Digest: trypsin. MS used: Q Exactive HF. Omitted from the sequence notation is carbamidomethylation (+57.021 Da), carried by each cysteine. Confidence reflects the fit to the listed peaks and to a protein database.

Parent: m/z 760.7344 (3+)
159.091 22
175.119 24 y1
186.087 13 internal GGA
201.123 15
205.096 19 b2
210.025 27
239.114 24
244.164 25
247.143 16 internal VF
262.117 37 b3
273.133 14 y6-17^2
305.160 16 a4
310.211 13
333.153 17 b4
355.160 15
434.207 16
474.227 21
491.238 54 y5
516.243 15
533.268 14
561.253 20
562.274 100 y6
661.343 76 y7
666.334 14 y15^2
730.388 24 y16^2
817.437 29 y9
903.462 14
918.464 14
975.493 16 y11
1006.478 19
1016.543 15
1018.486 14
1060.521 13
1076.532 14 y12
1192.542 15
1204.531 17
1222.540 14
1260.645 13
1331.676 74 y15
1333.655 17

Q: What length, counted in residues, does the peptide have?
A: 24 residues.

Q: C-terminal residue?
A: R, that is, arginine.

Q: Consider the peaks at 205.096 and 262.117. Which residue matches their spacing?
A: The gap equals 57.021 and corresponds to glycine (G), which has a residue mass of 57.021.

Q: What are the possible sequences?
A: FGGAEVFIKPASTGTGVVAGGAMR (99%)

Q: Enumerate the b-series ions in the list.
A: b2, b3 and b4.

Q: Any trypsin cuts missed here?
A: There are none.

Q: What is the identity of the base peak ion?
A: m/z 562.274 is labelled y6, which refers to the last 6 residues (AGGAMR), charge 1+.

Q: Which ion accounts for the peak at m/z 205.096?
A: You are looking at b2 at m/z 205.096, which corresponds to the first 2 residues (FG), charge 1+.